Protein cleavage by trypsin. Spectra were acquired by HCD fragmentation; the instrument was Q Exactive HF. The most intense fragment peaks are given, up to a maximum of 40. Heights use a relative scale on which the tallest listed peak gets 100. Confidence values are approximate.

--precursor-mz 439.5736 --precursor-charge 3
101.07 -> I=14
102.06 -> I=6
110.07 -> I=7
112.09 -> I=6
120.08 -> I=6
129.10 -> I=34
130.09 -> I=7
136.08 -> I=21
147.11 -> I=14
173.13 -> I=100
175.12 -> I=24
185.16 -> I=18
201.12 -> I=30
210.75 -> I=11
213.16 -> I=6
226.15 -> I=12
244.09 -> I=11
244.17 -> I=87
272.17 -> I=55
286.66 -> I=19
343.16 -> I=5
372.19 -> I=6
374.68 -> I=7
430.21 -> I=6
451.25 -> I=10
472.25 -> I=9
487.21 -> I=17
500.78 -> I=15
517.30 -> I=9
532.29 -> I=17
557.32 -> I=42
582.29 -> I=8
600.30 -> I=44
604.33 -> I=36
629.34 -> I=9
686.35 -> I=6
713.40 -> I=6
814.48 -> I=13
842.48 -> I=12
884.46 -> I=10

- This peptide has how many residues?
  Its length is 13 residues.

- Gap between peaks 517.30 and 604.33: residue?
  The two peaks differ by 87.03; this matches serine (S), residue mass 87.03.

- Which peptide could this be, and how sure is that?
  GGKEDLLSSSVPK
How sure: 99%

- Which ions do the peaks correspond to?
  imm(E) 102.06, y1-H2O 129.10, y1-NH3 130.09, y1 147.11, y2-H2O 226.15, y2 244.17, b4 372.19, b5 487.21, y5 517.30, b6-H2O 582.29, b6 600.30, y6 604.33

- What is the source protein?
  Fibronectin type III domain-containing protein 1 (FNDC1, Q4ZHG4), residues 1190 to 1202.